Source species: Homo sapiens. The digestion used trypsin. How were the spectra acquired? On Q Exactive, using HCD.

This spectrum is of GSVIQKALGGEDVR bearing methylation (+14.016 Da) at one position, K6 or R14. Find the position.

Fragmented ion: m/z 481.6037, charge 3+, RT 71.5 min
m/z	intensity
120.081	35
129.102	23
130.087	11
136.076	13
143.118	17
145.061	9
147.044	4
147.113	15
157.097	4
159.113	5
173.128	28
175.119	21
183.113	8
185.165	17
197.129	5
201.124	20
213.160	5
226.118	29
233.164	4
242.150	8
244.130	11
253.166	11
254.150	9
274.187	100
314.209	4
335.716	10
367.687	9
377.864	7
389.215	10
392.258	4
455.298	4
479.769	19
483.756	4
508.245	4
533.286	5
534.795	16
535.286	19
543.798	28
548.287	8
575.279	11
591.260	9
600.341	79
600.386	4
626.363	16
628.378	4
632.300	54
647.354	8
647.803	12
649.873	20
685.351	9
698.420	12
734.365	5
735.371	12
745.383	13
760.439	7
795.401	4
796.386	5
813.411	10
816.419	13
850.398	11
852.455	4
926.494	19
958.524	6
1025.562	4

The site is K6: GSVIQK[Methyl]ALGGEDVR. K6 fits y1 at 175.119, y2 at 274.187 and y6 at 632.300; the alternative, R14, fails to.

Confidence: 90%
Peak labels:
m/z 175.119: y1
m/z 274.187: y2
m/z 389.215: y3
m/z 575.279: y5
m/z 632.300: y6
m/z 745.383: y7
m/z 816.419: y8
m/z 958.524: y9
m/z 479.769: y9++
m/z 543.798: y10++
m/z 600.341: y11++
m/z 649.873: y12++
m/z 145.061: b2
m/z 244.130: b3
m/z 698.420: b7
m/z 534.795: y10-H2O++
m/z 535.286: y10-NH3++
m/z 226.118: b3-H2O
m/z 185.165: VI-CO internal
m/z 213.160: VI internal
m/z 242.150: IQ internal
m/z 455.298: IQK[Methyl]A internal